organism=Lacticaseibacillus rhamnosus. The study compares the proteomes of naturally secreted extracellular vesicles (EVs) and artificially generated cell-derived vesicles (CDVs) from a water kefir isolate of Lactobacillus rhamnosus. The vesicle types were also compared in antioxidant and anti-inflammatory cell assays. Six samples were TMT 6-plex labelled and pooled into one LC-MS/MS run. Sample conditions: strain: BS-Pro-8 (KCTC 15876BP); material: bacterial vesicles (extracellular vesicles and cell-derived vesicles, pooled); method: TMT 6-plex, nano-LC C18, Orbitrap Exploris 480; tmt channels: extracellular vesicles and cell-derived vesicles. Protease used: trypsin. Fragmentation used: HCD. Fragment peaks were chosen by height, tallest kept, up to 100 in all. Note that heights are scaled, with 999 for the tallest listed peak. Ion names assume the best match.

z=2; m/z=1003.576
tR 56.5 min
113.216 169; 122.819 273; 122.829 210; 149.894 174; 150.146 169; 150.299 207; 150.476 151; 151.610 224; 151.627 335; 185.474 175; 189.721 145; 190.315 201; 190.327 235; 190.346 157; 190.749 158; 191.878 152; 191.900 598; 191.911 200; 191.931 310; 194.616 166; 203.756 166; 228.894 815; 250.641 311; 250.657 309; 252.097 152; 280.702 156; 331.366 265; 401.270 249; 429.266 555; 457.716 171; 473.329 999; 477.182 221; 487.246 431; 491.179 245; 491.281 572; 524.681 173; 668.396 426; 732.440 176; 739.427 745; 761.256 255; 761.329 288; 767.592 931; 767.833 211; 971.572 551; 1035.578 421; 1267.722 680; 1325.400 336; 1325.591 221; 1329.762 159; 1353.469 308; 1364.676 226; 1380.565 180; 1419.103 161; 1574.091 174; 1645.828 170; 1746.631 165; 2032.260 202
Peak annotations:
m/z 401.270: a3
m/z 429.266: b3
m/z 473.329: y2
m/z 668.396: b6
m/z 732.440: y5
m/z 739.427: b7
m/z 971.572: y8
m/z 1035.578: b10
m/z 1267.722: y11
Match: [TMT6plex]-AGAPAAAPAQPAATSAPK[TMT6plex]
Reliability: 90%
Chemical formula: C83[13C]8H150N22[15N]2O26; Intensity explained: 28%; Bond coverage: 6 of 17; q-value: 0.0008; Precursor neutral mass: 2005.137 Da; Residues whose order the peaks leave open: A1-A3, P4-A6, P8-Q10, P11-A13, T14-A16, P17-K18